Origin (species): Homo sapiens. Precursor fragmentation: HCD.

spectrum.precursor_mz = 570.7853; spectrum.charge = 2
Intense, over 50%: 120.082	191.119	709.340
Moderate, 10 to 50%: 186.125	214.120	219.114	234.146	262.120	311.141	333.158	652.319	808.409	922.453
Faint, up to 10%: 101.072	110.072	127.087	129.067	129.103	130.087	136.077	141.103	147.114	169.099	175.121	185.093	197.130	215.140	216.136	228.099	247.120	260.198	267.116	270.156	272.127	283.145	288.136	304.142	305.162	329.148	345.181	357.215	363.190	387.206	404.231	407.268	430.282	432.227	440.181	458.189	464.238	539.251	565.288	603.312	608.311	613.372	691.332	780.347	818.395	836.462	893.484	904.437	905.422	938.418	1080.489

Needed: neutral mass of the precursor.
The neutral mass is 1139.556 Da, from (m/z − 1.00728) × 2.

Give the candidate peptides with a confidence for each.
{"AFNVGSTTESK": 0.99}

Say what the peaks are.
120.082: Imm-F | 129.103: y1-18 | 130.087: y1-17 | 147.114: y1 | 186.125: internal NV-28 | 191.119: a2 | 214.120: internal NV | 216.136: y2-18 | 219.114: b2 | 234.146: y2 | 262.120: internal FN | 283.145: y5^2 | 305.162: a3 | 333.158: b3 | 345.181: y3-18 | 363.190: y3 | 404.231: a4 | 432.227: b4 | 464.238: y4 | 565.288: y5 | 652.319: y6 | 691.332: y7-18 | 709.340: y7 | 808.409: y8 | 904.437: y9-18 | 905.422: y9-17 | 922.453: y9